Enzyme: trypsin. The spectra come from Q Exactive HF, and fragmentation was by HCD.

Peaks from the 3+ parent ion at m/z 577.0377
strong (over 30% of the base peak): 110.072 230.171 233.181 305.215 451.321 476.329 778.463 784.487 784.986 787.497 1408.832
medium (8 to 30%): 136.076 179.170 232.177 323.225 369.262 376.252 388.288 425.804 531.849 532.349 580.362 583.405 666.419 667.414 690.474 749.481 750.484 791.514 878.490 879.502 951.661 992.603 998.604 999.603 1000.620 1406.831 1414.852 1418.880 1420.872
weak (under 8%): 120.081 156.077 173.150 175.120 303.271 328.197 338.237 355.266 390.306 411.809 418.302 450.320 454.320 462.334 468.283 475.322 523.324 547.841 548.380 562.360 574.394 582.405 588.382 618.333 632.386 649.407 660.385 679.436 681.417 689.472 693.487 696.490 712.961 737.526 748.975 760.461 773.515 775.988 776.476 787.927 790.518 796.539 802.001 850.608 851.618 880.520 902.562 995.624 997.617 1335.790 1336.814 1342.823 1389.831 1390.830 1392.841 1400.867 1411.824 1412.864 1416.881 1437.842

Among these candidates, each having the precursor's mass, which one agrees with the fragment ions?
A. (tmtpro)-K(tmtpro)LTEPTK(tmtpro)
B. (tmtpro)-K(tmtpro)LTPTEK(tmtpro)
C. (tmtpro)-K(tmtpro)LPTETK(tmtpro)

B

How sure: 0.90
Interpreted peaks: tag ion = 305.215 | b1(2+) = 369.262 | b2(2+) = 425.804 | y1 = 451.321 | b3(2+) = 476.329 | y2-H2O = 562.360 | y2 = 580.362 | y3 = 681.417 | b1 = 737.526 | y4-H2O = 760.461 | y4 = 778.463 | b2 = 850.608 | b2 iso1 = 851.618 | y5 = 879.502 | b3 = 951.661 | y6 = 992.603